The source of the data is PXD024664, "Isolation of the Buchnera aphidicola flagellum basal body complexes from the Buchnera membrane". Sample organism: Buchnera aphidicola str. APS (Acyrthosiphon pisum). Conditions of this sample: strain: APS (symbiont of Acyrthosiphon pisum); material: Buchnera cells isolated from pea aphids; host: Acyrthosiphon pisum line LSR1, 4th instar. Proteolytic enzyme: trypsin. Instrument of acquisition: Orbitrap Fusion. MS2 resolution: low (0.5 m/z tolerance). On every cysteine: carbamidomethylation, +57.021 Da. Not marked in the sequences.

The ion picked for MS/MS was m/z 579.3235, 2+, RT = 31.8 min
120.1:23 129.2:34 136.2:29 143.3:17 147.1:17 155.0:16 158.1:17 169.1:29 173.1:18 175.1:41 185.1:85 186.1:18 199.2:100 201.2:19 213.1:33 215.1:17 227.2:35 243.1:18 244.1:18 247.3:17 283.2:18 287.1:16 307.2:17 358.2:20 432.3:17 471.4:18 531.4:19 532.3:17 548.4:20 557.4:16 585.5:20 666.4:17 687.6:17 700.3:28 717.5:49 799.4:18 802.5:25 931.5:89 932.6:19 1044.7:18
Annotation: {"129.2": "y1-18", "147.1": "y1", "199.2": "a2", "201.2": "y2-17", "227.2": "b2", "471.4": "b4", "557.4": "y5-17", "687.6": "y6", "799.4": "a7", "802.5": "y7", "931.5": "y8", "932.6": "y8 iso1", "1044.7": "y9"}
Peptide: IIEDIENIAK (0.99)
Modifications: none; Chemical formula: C51H88N12O18; Error: -1.3 ppm; Matched intensity: 39%; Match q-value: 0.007; Protein match: Glycine--tRNA ligase beta subunit (glyS, P57235)